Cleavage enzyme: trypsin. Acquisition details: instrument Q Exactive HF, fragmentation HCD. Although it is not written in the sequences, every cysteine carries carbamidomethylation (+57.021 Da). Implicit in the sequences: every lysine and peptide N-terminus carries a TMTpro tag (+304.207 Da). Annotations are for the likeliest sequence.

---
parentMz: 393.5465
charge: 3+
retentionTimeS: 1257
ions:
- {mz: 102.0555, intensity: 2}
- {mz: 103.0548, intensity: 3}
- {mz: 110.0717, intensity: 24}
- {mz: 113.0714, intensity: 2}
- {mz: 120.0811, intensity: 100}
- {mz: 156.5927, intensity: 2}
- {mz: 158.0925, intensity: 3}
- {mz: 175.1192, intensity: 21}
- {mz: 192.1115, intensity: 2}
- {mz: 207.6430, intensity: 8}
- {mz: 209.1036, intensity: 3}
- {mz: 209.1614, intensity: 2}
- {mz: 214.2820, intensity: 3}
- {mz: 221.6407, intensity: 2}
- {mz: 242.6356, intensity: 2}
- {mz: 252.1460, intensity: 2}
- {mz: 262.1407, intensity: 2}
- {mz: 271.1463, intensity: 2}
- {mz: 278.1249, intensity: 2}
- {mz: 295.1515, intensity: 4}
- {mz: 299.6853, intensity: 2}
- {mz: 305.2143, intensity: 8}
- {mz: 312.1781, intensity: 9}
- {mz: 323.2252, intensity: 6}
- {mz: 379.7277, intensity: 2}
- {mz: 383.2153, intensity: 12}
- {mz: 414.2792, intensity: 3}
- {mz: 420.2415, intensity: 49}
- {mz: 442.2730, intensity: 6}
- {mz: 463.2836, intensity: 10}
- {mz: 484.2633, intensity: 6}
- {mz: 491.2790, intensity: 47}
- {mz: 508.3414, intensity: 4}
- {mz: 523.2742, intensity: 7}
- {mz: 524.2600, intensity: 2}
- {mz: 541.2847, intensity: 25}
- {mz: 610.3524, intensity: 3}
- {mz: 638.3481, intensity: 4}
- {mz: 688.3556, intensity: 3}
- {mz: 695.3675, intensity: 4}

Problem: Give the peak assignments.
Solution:
ion	m/z
y1 +R	175.1192
y2 +H	312.1781
y2++	156.5927
y3 +A	383.2153
y3++	192.1115
y4 +T	484.2633
y4++	242.6356
y5 +G	541.2847
y5++	271.1463
y6 +F	688.3556
b1 +D	420.2415
b2 +A	491.2790
b3 +F	638.3481
b4 +G	695.3675
y1-NH3	158.0925
y2-NH3	295.1515
y5-H2O	523.2742
y5-NH3	524.2600
y5-H2O++	262.1407
a2	463.2836
a3	610.3524
int(AH)	209.1036
immonium H	110.0717
immonium F	120.0811
cleaved tag	305.2143

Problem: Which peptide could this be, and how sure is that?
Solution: DAFGTAHR (prob. 0.99)

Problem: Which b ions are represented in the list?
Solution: b1, b2, b3 and b4.

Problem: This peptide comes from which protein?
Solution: Phosphoglycerate kinase 1 (PGK1, P00558), residues 164 to 171; the same sequence is also encoded elsewhere (other genes: 1).

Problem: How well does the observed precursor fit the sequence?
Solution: m/z calculated: 393.5461. Resulting error: +1.0 ppm.

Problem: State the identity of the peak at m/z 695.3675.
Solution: m/z 695.3675 is labelled b4, which refers to the first 4 residues (DAFG), charge 1+.